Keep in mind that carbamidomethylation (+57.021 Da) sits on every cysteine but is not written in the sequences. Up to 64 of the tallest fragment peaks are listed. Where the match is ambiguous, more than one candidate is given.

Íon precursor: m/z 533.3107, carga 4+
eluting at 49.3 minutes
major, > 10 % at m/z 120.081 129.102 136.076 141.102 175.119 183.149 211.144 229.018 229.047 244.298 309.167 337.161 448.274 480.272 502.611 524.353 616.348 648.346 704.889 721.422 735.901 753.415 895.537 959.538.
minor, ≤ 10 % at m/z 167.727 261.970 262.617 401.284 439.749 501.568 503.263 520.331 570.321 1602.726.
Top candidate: KGPLKTPIAAGHPSM[+15.9949]NLLLR
Probability correct: 0.90
Modified residues: oxidation on M15 | Formula: C95H164N28O25S | Calculated mass: 2129.2143 Da | Explained intensity: 44% | Cleavages seen: 7 of 19 | From protein: Isocitrate dehydrogenase [NAD] subunit alpha, mitochondrial (IDH3A, P50213) | Residues: 96-115 | Species: Homo sapiens | Neutral mass: 2129.214 Da | Order not shown by the fragments: K1-K5, A9-H12, P13-L17
Peak assignments: y1 at 175.12; y3 at 401.28; y8 at 959.54; y8++ at 480.27; y12++ at 648.35; y13++ at 704.89; y14++ at 753.42; y14+++ at 502.61; b5 at 524.35; y8-CH4SO at 895.54; y8-CH4SO++ at 448.27; y12-CH4SO++ at 616.35; internal-AAGH at 337.16

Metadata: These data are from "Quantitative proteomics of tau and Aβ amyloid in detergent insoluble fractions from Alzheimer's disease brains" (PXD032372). The specimen is from Homo sapiens. Recorded for this sample: material: frontal cortex; clinical group: Alzheimer's disease. Digestion: Lys-N. The peptide ions were fragmented by HCD; the mass spectrometer was Orbitrap Eclipse.